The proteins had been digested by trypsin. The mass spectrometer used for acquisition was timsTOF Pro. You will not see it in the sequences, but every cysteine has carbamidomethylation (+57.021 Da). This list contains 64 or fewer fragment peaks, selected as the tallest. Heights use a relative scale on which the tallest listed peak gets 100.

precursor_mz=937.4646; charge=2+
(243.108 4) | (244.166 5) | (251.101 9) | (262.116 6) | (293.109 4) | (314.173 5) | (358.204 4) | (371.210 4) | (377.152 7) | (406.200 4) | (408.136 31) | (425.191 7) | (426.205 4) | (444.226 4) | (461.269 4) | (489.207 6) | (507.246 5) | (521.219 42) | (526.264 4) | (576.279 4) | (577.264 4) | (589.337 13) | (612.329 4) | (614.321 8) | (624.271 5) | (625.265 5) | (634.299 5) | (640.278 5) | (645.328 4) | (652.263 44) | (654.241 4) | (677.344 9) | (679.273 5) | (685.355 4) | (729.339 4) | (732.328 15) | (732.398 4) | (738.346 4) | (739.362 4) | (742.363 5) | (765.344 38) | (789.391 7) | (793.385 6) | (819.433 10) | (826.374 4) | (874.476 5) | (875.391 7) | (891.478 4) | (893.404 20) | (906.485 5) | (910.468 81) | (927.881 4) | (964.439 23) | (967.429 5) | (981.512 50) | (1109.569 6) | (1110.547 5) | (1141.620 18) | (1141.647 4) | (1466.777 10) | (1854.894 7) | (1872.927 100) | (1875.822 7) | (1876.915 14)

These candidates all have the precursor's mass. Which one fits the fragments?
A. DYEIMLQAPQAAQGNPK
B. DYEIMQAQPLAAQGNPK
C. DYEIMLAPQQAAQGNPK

Answer A: DYEIMLQAPQAAQGNPK. How many b and y ions match? 15 for A, 9 for B and 11 for C.

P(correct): 0.90
Peak annotations:
- 910.468: y9
- 981.512: y10
- 652.263: b5
- 521.219: b4
- 765.344: b6
- 408.136: b3
- 964.439: b8
- 893.404: b7
- 1466.777: y14
- 677.344: y13++
- 251.101: a2
- 614.321: y6
- 789.391: y15-H2O++
- 875.391: b7-H2O
- 1109.569: y11
- 244.166: y2
- 358.204: y3
- 293.109: int. YE
- 444.226: int. MLQA
- 685.355: y7
- 526.264: y5-NH3